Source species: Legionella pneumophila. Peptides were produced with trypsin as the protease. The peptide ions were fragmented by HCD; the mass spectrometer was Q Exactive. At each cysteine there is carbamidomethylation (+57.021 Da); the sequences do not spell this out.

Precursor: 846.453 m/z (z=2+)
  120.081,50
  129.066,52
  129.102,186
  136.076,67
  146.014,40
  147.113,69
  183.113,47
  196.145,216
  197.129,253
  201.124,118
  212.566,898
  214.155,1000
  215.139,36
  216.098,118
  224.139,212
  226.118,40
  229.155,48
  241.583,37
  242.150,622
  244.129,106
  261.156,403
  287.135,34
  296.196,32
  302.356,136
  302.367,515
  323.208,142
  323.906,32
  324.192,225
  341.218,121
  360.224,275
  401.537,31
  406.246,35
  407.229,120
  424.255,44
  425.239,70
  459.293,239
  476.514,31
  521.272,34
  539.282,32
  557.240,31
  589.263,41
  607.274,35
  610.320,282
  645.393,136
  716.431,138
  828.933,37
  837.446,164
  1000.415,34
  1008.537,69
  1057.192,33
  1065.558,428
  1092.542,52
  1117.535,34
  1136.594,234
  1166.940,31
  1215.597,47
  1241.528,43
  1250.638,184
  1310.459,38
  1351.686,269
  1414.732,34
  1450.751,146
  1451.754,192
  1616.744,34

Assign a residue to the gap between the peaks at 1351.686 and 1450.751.
Observed 99.065, residue mass 99.068, matched to valine (V).

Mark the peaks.
147.113 (y1); 261.156 (y2); 360.224 (y3); 459.293 (y4); 645.393 (y6); 716.431 (y7); 1008.537 (y9); 1065.558 (y10); 1136.594 (y11); 1250.638 (y12); 1351.686 (y13); 1450.751 (y14); 242.150 (b2); 341.218 (b3); 129.102 (y1-H2O); 244.129 (y2-NH3); 224.139 (b2-H2O); 323.208 (b3-H2O); 324.192 (b3-NH3); 424.255 (b4-H2O); 425.239 (b4-NH3); 539.282 (b5-NH3); 610.320 (b6-NH3); 1215.597 (b12-H2O); 1414.732 (b14-NH3); 214.155 (a2); 837.446 (precursor-H2O++); 129.066 (int(AG)); 183.113 (int(VT-H2O)); 201.124 (int(VT)); 216.098 (int(TN)); 287.135 (int(TNA)); 136.076 (imm Y); 1451.754 (y14 isotope)

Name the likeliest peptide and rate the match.
QIVTNAGYEASVVVNK
Posterior probability: 99%